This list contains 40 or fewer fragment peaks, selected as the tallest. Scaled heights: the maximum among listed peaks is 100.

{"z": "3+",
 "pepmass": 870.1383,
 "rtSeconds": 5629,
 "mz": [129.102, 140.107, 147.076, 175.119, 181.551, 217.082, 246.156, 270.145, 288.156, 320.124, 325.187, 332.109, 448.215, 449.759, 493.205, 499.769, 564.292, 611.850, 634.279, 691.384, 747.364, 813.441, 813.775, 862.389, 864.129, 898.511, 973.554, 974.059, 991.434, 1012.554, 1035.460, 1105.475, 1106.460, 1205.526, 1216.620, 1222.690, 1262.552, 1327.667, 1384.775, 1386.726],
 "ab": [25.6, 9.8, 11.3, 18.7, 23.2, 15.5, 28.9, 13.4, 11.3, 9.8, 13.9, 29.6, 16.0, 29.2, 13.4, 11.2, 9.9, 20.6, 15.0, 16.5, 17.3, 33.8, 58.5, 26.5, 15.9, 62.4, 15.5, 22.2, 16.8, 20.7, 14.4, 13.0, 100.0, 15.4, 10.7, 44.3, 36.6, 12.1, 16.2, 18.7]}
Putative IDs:
1. VAPEEHPVLLTEAPLNPK[+56.0262]ANREK [35%]
Explained peaks: 129.102: y(1)-H2O | 325.187: internal-PLN | 449.759: y(7)++ | 493.205: internal-PEEH | 611.850: y(10)++ | 813.441: y(21)+++ | 813.775: y(21)+++ 13C | 898.511: y(7) | 973.554: y(17)++ | 974.059: y(17)++ 13C | 1012.554: y(8) | 1222.690: y(10) | 1386.726: b(13)

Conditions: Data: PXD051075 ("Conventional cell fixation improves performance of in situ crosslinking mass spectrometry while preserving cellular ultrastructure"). Organisms in this study: Escherichia coli and Homo sapiens. Sample conditions: strain: A549; material: cells; treatment: no fixation; dose: 1 mM labeling reagent; time: 30 min labeling; medium: Ham's F-12K with 10% FBS. Protease for the digest: trypsin. Spectra from Orbitrap Eclipse, fragmentation method HCD.